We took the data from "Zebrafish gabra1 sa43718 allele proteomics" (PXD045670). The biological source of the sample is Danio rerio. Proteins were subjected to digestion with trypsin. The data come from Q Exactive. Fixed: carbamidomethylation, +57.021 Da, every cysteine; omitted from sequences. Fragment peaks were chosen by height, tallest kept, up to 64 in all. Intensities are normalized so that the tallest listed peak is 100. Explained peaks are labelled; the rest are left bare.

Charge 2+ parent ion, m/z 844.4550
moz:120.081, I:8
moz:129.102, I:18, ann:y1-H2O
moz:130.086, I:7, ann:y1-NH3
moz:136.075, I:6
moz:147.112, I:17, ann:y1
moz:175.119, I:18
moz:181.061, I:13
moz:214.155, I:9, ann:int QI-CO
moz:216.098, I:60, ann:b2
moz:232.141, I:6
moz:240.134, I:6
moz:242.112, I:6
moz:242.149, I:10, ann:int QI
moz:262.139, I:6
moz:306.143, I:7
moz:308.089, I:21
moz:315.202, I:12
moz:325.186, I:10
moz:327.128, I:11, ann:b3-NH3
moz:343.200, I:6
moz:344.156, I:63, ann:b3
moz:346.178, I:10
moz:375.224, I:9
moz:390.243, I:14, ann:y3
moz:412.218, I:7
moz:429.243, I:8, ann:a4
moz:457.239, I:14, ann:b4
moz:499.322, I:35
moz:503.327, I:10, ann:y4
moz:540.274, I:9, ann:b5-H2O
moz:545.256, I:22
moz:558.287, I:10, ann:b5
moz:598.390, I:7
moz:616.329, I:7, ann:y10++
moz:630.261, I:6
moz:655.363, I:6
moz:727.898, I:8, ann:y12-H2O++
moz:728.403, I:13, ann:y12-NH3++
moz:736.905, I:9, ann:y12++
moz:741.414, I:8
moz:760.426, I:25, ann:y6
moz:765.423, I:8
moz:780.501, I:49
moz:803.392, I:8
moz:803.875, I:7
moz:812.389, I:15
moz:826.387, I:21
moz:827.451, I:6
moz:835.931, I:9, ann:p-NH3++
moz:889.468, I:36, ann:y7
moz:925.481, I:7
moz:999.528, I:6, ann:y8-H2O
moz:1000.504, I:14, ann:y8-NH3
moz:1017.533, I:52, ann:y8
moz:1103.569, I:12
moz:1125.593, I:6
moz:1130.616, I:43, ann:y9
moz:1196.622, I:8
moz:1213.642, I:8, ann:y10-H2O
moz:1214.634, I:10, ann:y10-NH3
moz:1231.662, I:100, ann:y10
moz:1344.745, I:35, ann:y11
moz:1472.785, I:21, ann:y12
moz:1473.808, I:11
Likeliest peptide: SQQITLQEQEISRK, 99%
Elemental formula: C70H122N22O26 | Monoisotopic mass: 1686.8901 Da | Precursor mass error: +3.2 ppm | Explained intensity: 63% | Backbone bonds with an ion: 10 of 13 | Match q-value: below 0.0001 | Source protein: Flotillin (flot1a, Q7ZZ76) | Protein's organism: Danio rerio